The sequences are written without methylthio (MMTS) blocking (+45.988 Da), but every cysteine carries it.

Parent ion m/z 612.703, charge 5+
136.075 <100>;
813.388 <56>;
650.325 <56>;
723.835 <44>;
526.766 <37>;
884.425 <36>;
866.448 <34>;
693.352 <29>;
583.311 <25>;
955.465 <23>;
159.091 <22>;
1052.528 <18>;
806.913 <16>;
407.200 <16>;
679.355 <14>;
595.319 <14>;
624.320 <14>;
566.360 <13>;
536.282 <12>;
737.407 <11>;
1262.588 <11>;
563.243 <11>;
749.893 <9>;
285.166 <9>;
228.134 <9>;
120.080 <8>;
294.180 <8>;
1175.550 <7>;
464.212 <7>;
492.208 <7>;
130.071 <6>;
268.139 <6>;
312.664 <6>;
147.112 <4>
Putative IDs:
  QRPGQGLEWIGRIAPGSGSTYYNEM[Oxidation]FK with an M+1 precursor (prob. 45%)
  QRPGQGLEWIGRIAP[Oxidation]GSGSTYYNEMFK with an M+1 precursor (prob. 40%)
Observed mass: 3058.479 Da (M+1 peak)
Fragment annotation (top candidate): 120.08 [imm. F]; 136.08 [imm. Y]; 147.11 [y1]; 159.09 [imm. W]; 268.14 [b2-NH3]; 285.17 [b2]; 294.18 [y2]; 312.66 [b6^2+]; 526.77 [b9^2+]; 583.31 [b10^2+]; 624.32 [b6]; 737.41 [b7]; 866.45 [b8]; 1052.53 [b9]

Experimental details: Cleavage enzyme: trypsin. Measured on LTQ Orbitrap Elite.